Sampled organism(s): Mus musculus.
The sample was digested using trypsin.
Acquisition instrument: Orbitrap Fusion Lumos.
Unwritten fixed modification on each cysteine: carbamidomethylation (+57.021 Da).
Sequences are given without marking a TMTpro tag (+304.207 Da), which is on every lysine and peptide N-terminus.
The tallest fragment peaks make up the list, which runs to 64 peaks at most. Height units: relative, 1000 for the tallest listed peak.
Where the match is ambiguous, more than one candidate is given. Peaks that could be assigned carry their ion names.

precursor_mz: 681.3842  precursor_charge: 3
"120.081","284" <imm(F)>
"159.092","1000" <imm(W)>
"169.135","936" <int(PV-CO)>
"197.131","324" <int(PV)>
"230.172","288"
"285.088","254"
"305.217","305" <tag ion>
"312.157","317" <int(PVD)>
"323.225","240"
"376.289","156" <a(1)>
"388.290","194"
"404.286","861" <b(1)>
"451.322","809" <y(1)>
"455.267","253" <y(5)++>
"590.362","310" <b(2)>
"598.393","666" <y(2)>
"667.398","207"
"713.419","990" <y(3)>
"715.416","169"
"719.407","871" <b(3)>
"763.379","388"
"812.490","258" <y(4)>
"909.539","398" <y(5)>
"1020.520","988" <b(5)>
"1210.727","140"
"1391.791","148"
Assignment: VWEWDIPVDFK
Confidence: very high, 99%
Not ruled out: -
Formula: C87[13C]14H146N16[15N]4O24
Monoisotopic mass: 2041.1170 Da
Explained intensity: 83%
Cleavages seen: 9 of 10
From protein: Pre-mRNA-processing factor 17 (Cdc40, Q9DC48)
Residues: 444-454
Organism: Mus musculus
Measured neutral mass: 2041.131 Da
Residues the ladder does not order: W4-D5